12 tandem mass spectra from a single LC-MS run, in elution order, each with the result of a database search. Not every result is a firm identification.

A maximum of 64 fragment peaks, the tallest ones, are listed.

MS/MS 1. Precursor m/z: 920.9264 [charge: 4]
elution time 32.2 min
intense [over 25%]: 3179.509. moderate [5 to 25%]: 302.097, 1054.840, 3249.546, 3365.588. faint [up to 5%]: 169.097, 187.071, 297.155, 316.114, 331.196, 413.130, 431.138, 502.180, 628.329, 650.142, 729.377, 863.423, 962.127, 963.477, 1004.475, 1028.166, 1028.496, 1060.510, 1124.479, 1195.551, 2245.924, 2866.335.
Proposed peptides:
- [+42.0106]-SGEDAPAQQQNAEEQKQQQQAQEETKTPAESPK 0.90
PTMs: acetylation on the N-terminus
Explained intensity: 85%
Cleavages seen: 9 of 32
Assignments: internal AP = 169.097, b2 = 187.071, internal PAQ = 297.155, internal GED = 302.097, b3 = 316.114, y3 = 331.196, b4-H2O = 413.130, b4 = 431.138, b5 = 502.180, y6 = 628.329, y7 = 729.377, y26^3 = 1004.475, y27^3 = 1028.166, y27^3 M+1 = 1028.496, y28^3 = 1060.510, b20-H2O^2 = 1124.479, y25-NH3 = 2866.335, y28 = 3179.509, y30 = 3365.588

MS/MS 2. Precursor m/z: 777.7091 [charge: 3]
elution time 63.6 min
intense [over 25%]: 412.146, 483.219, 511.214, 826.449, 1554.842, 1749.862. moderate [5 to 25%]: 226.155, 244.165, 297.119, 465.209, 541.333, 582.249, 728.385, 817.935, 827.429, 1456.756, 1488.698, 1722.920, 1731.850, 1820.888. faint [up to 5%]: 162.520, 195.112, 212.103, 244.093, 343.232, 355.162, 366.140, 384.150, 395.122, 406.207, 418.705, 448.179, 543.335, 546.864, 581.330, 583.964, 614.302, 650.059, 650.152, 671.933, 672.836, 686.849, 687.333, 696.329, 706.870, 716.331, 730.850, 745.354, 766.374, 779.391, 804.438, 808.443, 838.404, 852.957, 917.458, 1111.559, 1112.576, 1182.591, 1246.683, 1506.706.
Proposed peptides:
- [-17.0265]-QGQDVAPPPNPGPQRTS[+79.9663]PTVPK 0.80
- [-17.0265]-QGQDVAPPPNPGPQRT[+79.9663]SPTVPK 0.05
The peaks do not settle the modification site.
Assignments, assuming the first: internal PP = 195.112, internal PN = 212.103, y2-H2O = 226.155, internal QD = 244.093, y2 = 244.165, b3 = 297.119, y3 = 343.232, a4 = 384.150, b4-NH3 = 395.122, internal PPPN = 406.207, b4 = 412.146, a5 = 483.219, b5 = 511.214, y5 = 541.333, b6 = 582.249, y12^2 = 672.836, y16-H3PO4^2 = 826.449, y12-H3PO4 = 1246.683, y15-H3PO4 = 1554.842, y17-H3PO4 = 1722.920, y16-H2O = 1731.850, y16 = 1749.862, y17 = 1820.888

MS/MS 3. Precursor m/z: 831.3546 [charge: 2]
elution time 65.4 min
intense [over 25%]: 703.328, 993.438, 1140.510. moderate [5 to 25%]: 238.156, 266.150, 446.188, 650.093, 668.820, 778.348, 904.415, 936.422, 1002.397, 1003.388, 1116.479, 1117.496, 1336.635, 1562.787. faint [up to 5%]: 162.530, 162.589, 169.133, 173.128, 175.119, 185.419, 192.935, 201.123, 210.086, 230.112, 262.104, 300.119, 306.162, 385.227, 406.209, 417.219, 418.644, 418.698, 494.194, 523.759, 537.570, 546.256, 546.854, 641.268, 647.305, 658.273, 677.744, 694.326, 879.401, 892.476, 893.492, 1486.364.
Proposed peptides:
- ASS[+79.9663]PVFGGTMTEQNR 0.95
PTMs: phosphorylation on S3
Explained intensity: 58%
Cleavages seen: 10 of 14
Assignments: y1 = 175.119, y3 = 417.219, y4 = 546.256, y5 = 647.305, y12^2 = 668.820, y13-H3PO4^2 = 703.328, y6 = 778.348, y7 = 879.401, y8 = 936.422, y9 = 993.438, y10 = 1140.510, y12 = 1336.635

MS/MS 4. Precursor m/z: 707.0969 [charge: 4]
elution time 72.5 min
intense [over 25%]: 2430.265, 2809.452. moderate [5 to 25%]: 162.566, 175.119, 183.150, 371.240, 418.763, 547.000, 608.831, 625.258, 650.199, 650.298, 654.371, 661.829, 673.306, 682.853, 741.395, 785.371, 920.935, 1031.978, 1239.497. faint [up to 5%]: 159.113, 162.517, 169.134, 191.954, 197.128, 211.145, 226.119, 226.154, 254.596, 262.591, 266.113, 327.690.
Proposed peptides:
- KPTPLKPGSPYSIHSDS[+79.9663]PDSPWPVR 0.40
- KPTPLKPGS[+79.9663]PYSIHSDSPDSPWPVR 0.25
- KPTPLKPGSPYSIHS[+79.9663]DSPDSPWPVR 0.10
- KPTPLKPGSPYS[+79.9663]IHSDSPDSPWPVR 0.10
The peaks do not settle the modification site.
Assignments, assuming the first: y1 = 175.119, b2 = 226.154, y5^2 = 327.690, y3 = 371.240, y5 = 654.371, y6 = 741.395, y19-H3PO4^2 = 1031.978

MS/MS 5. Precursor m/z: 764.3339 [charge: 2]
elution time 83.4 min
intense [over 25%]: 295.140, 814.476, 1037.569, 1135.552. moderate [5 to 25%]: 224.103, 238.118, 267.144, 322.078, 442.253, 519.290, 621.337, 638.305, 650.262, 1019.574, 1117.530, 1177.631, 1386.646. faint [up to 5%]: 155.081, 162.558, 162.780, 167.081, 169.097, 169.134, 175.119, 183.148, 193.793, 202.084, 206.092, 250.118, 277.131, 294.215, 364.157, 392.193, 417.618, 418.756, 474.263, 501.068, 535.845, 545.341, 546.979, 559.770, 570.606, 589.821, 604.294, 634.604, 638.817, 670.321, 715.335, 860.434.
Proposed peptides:
- GPS[+79.9663]APGS[+79.9663]PATSIVAR 0.99
PTMs: phosphorylation on S3 and phosphorylation on S7
Explained intensity: 75%
Cleavages seen: 6 of 14
Assignments: b2 = 155.081, internal AP = 169.097, y1 = 175.119, b3-H3PO4 = 224.103, b4-H3PO4 = 295.140, b3 = 322.078, b5-H3PO4 = 392.193, y9-H3PO4^2 = 442.253, y11-H3PO4^2 = 519.290, y5 = 545.341, y11-NH3^2 = 559.770, y13-H3PO4^2 = 638.305, precursor-H3PO4^2 = 715.335, y8 = 814.476, y11-H3PO4 = 1037.569, y11-H2O = 1117.530, y11 = 1135.552

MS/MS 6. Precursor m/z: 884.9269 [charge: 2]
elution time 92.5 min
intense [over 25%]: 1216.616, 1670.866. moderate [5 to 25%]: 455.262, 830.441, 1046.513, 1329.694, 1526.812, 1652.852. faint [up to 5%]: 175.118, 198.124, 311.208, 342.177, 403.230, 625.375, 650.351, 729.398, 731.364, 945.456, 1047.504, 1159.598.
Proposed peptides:
- S[+79.9663]GSKLGLTDVQAELDR 0.60
- SGS[+79.9663]KLGLTDVQAELDR 0.40
The peaks do not settle the modification site.
Assignments, assuming the first: y1 = 175.118, b4-H3PO4 = 342.177, y3 = 403.230, b5-H3PO4 = 455.262, b7-H3PO4 = 625.375, y13^2 = 729.398, y6 = 731.364, y7 = 830.441, y8 = 945.456, y9 = 1046.513, y10 = 1159.598, y11 = 1216.616, y12 = 1329.694, y14-H2O = 1526.812

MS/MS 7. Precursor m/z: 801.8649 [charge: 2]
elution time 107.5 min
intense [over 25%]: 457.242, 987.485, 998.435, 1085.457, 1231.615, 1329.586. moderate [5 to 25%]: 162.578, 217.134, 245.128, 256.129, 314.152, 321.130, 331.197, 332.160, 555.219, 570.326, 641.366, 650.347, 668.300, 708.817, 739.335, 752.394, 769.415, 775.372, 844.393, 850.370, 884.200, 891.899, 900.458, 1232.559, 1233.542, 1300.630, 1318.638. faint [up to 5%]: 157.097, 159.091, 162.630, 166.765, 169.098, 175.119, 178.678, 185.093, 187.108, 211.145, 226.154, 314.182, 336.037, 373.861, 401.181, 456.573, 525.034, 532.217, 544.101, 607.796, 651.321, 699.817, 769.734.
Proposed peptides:
- VSSPFSMQALGS[+79.9663]PSK 0.95
PTMs: phosphorylation on S12
Explained intensity: 81%
Cleavages seen: 9 of 14
Assignments: internal SP-CO = 157.097, b2-H2O = 169.098, internal SP = 185.093, b2 = 187.108, internal PF-CO = 217.134, internal PF = 245.128, b3-H2O = 256.129, internal SPF-H2O = 314.152, y3 = 331.197, internal SPF = 332.160, y5-H3PO4 = 457.242, y5 = 555.219, y6-H3PO4 = 570.326, y7-H3PO4 = 641.366, y6 = 668.300, y13-H2O^2 = 699.817, y13^2 = 708.817, y7 = 739.335, y8-H3PO4 = 769.415, y8-NH3 = 850.370, y9-H3PO4 = 900.458, y10-H3PO4 = 987.485, y9 = 998.435, y10 = 1085.457, y12-H3PO4 = 1231.615, y11 = 1232.559, y13-H3PO4 = 1318.638, y12 = 1329.586

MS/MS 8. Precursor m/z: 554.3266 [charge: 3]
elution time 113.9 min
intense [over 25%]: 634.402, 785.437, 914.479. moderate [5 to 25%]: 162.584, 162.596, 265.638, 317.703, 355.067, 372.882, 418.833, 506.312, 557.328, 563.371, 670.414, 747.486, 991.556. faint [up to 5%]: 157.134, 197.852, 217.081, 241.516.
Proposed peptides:
- KVESLLDEIAFLRK 0.90
PTMs: none
Explained intensity: 81%
Cleavages seen: 6 of 13
Assignments: internal ES = 217.081, y5^2 = 317.703, b5 = 557.328, y4 = 563.371, y5 = 634.402, b6 = 670.414, y6 = 747.486, b7 = 785.437, b8 = 914.479, y8 = 991.556

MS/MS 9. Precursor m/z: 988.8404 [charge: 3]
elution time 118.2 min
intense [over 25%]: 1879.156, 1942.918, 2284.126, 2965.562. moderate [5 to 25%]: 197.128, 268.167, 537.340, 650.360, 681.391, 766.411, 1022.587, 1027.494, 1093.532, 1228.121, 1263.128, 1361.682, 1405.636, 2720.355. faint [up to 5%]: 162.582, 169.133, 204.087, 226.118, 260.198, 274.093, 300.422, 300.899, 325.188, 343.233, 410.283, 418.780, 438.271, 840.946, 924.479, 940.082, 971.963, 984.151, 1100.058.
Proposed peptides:
- DKPVAGIVIEPIQAEGGDNHASPDFFIK 0.60
Assignments: b3-NH3^2 = 162.582, b2-H2O = 226.118, y2 = 260.198, internal PVA = 268.167, internal PVAG = 325.188, b9-H2O^2 = 438.271, internal PVAGIV = 537.340, b7 = 681.391, y6 = 766.411, y8 = 924.479, y18^2 = 971.963, b10 = 1022.587, y19-H2O^2 = 1027.494, b22^2 = 1100.058, y24^2 = 1263.128, y18 = 1942.918, y21 = 2284.126

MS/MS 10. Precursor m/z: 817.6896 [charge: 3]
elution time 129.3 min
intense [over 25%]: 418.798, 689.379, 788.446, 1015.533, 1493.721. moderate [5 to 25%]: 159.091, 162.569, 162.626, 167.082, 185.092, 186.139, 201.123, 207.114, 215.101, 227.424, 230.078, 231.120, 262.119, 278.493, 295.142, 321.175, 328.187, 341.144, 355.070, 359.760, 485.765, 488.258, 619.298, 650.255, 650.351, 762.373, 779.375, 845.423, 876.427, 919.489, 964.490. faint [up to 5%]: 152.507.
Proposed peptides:
- VDLAS[+79.9663]PQS[+79.9663]PESFNMVDEIGKK 0.85
PTMs: phosphorylation on S5 and phosphorylation on S8
Explained intensity: 30%
Cleavages seen: 6 of 20
Assignments: b2 = 215.101, internal FN = 262.119, b3 = 328.187, y6 = 689.379, y7 = 788.446, y8 = 919.489, y13 = 1493.721

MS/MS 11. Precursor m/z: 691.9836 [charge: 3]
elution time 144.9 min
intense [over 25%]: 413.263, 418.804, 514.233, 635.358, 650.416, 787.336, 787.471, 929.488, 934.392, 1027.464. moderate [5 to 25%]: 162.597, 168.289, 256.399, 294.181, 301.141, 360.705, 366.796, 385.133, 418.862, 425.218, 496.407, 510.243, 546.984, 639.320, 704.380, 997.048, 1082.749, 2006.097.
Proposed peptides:
- SSAMHLC[+57.0215]FLPQS[+79.9663]PLMFK 0.90
PTMs: carbamidomethylation on C7 and phosphorylation on S12
Explained intensity: 55%
Cleavages seen: 6 of 16
Assignments: y2 = 294.181, y3 = 425.218, y8^2 = 514.233, y5 = 635.358, y6-H3PO4 = 704.380, b7 = 787.336, y8-H3PO4 = 929.488, b8 = 934.392, y8 = 1027.464

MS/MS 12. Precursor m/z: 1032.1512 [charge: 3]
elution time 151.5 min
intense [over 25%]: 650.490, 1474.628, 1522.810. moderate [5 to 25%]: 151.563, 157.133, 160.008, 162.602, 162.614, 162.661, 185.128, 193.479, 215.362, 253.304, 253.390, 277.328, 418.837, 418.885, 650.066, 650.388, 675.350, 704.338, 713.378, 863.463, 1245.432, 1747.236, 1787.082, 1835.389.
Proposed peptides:
- ALSYDDNLERPMS[+79.9663]PPPTDINISNLWR 0.40
- ALS[+79.9663]YDDNLERPMSPPPTDINISNLWR 0.15
The peaks do not settle the modification site.
Assignments, assuming the first: a2 = 157.133, b2 = 185.128, y5 = 675.350, y12^2 = 713.378, y13 = 1522.810

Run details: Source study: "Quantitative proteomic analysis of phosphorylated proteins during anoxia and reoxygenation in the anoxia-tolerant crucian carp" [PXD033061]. The specimen is from Carassius carassius. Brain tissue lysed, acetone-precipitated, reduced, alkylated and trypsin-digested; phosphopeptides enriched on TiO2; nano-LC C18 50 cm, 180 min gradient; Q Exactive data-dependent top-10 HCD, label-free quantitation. Recorded for this sample: material: brain; extract: phosphopeptides (TiO2 enrichment). The digest was prepared with trypsin. Acquired on Q Exactive.